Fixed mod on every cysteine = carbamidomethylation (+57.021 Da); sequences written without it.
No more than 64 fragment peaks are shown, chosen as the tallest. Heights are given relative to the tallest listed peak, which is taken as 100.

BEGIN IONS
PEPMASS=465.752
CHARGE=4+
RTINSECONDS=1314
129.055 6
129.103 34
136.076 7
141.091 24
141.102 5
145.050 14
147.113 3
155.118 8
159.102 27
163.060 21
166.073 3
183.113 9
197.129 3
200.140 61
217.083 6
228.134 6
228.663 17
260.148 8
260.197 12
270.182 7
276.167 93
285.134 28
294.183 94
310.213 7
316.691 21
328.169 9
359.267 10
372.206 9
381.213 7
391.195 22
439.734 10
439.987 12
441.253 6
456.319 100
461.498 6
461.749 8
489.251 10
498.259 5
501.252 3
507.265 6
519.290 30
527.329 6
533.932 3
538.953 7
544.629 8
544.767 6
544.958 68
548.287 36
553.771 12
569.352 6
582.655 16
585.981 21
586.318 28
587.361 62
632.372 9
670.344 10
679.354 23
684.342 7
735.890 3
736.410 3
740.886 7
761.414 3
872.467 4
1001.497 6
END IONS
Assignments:
- a2, 200.140
- b2, 228.134
- y4 2+, 260.148
- y2, 276.167
- y5 2+, 316.691
- y6-H2O 2+, 372.206
- y6 2+, 381.213
- y3, 391.195
- precursor-NH3 4+, 461.498
- precursor-NH3 4+ M+1, 461.749
- y8 2+, 489.251
- y12 3+, 507.265
- y4, 519.290
- int LREK, 527.329
- y9-H2O 2+, 544.767
- y13 3+, 544.958
- y9 2+, 553.771
- y14 3+, 582.655
- y5, 632.372
- y6, 761.414
Suggested sequence: NILREKQ[Deamidated]TDEIKDTR (very high)
Calculated monoisotopic mass: 1858.9749 Da; Backbone bonds with an ion: 10 of 14; Protein match: Alpha-S1-casein (CSN1S1, P47710); Residues: 54-68; Taxon: Homo sapiens; Order not shown by the fragments: R4-K6, T8-D9, T14-R15

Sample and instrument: organism=Homo sapiens. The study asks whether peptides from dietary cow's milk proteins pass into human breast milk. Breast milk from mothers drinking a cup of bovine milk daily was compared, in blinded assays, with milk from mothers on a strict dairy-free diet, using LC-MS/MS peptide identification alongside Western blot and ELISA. Sample conditions: material: breast milk. The peptides come from proteins digested with trypsin. Acquired with HCD fragmentation.